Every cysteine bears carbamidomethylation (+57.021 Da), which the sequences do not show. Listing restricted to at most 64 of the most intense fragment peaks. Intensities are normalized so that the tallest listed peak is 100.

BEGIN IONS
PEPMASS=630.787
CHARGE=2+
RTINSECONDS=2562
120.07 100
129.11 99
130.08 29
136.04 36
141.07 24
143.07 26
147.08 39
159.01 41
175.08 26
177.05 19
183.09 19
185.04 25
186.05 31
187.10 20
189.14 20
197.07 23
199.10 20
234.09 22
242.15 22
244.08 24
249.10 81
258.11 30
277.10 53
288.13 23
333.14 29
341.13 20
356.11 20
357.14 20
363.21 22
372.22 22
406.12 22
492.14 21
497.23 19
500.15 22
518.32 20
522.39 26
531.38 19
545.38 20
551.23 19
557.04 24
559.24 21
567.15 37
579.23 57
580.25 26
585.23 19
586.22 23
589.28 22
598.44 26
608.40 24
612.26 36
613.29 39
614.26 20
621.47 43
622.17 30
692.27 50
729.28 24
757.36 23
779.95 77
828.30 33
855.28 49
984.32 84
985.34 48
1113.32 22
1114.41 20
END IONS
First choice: FEEYLSEESK
Probability correct: 99%
Not ruled out: nothing close
Modifications: none
Formula: C56H81N11O22
Calculated monoisotopic mass: 1259.5558 Da
Matched intensity: 39%
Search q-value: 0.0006
Neutral mass: 1259.559 Da
Order taken from the database: none
Peak assignments: 129.11 is y1-H2O; 136.04 is immonium Y; 147.08 is y1; 234.09 is y2; 249.10 is a2; 277.10 is b2; 363.21 is y3; 406.12 is b3; 492.14 is y4; 551.23 is b4-H2O; 579.23 is y5; 580.25 is y5 13C; 621.47 is p-H2O 2+; 692.27 is y6; 855.28 is y7; 984.32 is y8; 985.34 is y8 13C; 1113.32 is y9

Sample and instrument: Taxon: Exaiptasia diaphana. Recorded for this sample: material: host tissue fraction (symbionts removed). Peptides were generated by digestion with trypsin. The instrument in this experiment was Orbitrap Fusion Lumos; ions were fragmented by HCD. Fragment masses are of low resolution, good to about 0.5 m/z.